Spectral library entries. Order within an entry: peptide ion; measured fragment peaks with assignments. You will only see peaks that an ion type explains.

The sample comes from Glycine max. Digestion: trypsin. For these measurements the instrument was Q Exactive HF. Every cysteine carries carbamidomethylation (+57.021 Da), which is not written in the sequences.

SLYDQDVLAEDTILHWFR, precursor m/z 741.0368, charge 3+
```
> pic 1400.730 / 21.1 y11
> pic 1287.649 / 20.0 y10
> pic 1216.614 / 10.8 y9
> pic 1087.564 / 19.5 y8
> pic 972.541 / 9.4 y7
> pic 871.489 / 6.9 y6
> pic 758.412 / 25.5 y5
> pic 645.323 / 18.2 y4
> pic 508.266 / 9.1 y3
> pic 359.120 / 26.4 int. DQD
> pic 322.188 / 6.0 y2
> pic 244.092 / 21.3 int. DQ
> pic 215.139 / 4.6 int. TI
> pic 201.122 / 23.4 b2
> pic 185.128 / 5.7 int. LA
> pic 175.118 / 18.5 y1
> pic 173.128 / 100.0 a2
```
Match confidence: 99%

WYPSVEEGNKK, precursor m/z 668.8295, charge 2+
```
> pic 987.508 / 74.1 y9
> pic 890.450 / 22.1 y8
> pic 704.348 / 10.9 y6
> pic 446.268 / 12.0 y4
> pic 350.151 / 9.9 b2
> pic 322.155 / 100.0 a2
> pic 185.092 / 30.9 int. PS
> pic 159.091 / 22.5 immonium W
> pic 147.112 / 9.2 y1
> pic 136.076 / 30.2 immonium Y
> pic 130.086 / 12.0 y1-NH3
> pic 129.102 / 46.1 y1-H2O
> pic 102.055 / 8.2 immonium E
```
Match confidence: 99%

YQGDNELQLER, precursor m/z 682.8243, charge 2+
```
> pic 1073.520 / 43.8 y9
> pic 1056.495 / 1.4 y9-NH3
> pic 901.470 / 8.5 y7
> pic 787.424 / 3.9 y6
> pic 658.386 / 10.3 y5
> pic 592.282 / 1.3 y10-H2O++
> pic 545.303 / 9.8 y4
> pic 528.273 / 1.3 y4-NH3
> pic 417.244 / 7.2 y3
> pic 304.161 / 5.8 y2
> pic 292.129 / 12.7 b2
> pic 287.134 / 1.6 y2-NH3
> pic 275.102 / 10.2 b2-NH3
> pic 264.135 / 1.2 a2
> pic 244.092 / 1.5 int. NE
> pic 242.149 / 1.2 int. LQ
> pic 186.086 / 1.4 int. QG
> pic 175.119 / 17.5 y1
> pic 136.076 / 100.0 immonium Y
> pic 101.071 / 4.6 immonium Q
```
Match confidence: 99%